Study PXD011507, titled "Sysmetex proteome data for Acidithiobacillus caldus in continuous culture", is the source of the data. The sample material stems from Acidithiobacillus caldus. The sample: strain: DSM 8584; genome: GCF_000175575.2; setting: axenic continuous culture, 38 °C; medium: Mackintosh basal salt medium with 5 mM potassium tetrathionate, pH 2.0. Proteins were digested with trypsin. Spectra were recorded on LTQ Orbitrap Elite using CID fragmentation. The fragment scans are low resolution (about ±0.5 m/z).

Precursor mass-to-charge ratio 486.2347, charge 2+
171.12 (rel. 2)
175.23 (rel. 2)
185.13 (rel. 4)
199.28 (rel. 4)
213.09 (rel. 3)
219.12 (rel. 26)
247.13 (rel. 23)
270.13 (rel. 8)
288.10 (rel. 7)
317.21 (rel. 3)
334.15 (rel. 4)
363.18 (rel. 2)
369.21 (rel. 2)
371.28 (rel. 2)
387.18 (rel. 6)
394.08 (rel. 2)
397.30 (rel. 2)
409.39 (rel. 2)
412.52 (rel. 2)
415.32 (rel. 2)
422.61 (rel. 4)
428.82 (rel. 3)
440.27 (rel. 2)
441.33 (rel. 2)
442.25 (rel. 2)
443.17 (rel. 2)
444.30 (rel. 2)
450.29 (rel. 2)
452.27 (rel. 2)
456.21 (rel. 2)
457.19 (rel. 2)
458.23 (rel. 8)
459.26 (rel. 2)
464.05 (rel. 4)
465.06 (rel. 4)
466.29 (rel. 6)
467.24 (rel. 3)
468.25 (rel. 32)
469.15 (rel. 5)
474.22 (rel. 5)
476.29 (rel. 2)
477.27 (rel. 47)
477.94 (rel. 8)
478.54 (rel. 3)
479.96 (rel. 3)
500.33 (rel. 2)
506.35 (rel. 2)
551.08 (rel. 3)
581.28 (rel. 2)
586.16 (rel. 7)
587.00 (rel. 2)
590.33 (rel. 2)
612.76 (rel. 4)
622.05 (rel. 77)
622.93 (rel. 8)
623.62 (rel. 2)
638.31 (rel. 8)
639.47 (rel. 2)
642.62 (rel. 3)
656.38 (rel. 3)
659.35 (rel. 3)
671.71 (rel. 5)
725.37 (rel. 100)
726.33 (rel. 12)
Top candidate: FVSGDGAYR
ID confidence: 99%
Chemical formula: C43H62N12O14
Backbone bonds with an ion: 4 of 8
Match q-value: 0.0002
Organism: Acidithiobacillus caldus
Matched peaks: 466.29 y4 | 581.28 y5 | 638.31 y6 | 725.37 y7 | 247.13 b2 | 334.15 b3 | 506.35 b5 | 219.12 a2 | 477.27 precursor-H2O(2+) | 639.47 y6 13C | 726.33 y7 13C